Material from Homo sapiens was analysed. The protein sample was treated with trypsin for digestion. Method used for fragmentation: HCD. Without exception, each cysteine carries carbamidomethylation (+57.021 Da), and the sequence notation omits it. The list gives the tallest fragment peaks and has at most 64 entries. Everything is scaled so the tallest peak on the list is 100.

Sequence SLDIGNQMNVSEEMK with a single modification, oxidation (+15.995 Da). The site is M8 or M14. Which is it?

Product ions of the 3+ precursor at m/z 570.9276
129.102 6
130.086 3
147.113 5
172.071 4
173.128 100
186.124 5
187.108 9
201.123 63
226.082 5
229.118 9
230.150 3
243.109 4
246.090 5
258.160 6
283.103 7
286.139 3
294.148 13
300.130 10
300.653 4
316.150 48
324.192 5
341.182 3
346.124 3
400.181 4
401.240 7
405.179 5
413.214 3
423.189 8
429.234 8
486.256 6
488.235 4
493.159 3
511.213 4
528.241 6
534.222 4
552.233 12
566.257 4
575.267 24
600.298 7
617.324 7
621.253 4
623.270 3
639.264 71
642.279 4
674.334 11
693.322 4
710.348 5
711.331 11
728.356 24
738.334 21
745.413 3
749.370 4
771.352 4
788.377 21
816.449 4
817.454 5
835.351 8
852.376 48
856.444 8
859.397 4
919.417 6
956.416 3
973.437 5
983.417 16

site: M14 | peptide: SLDIGNQMNVSEEM(ox)K. Looking at y5 at 639.264, y6 at 738.334 and y7 at 852.376, the match is with M14, not with M8.

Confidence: 0.99
Labelled peaks:
y1-H2O	129.102
y1-NH3	130.086
y1	147.113
internal-GN	172.071
a2	173.128
internal-VS	187.108
b2	201.123
internal-LD	229.118
y2-CH4SO	230.150
internal-NQ	243.109
internal-MN	246.090
internal-DIG	286.139
y2	294.148
internal-GNQ	300.130
b3	316.150
internal-SEE	346.124
internal-DIGN	400.181
a4	401.240
y3-H2O	405.179
internal-IGNQ	413.214
y3	423.189
b4	429.234
b5	486.256
y4-CH4SO	488.235
internal-SEEM(ox)	493.159
y4-H2O	534.222
y4	552.233
y5-CH4SO	575.267
b6	600.298
y5-H2O	621.253
y5	639.264
y6-CH4SO	674.334
b7-H2O	710.348
b7-NH3	711.331
b7	728.356
y6	738.334
y7-CH4SO	788.377
y7-NH3	835.351
y7	852.376
b8	859.397
y8-CH4SO	919.417
b9-NH3	956.416
b9	973.437
y8	983.417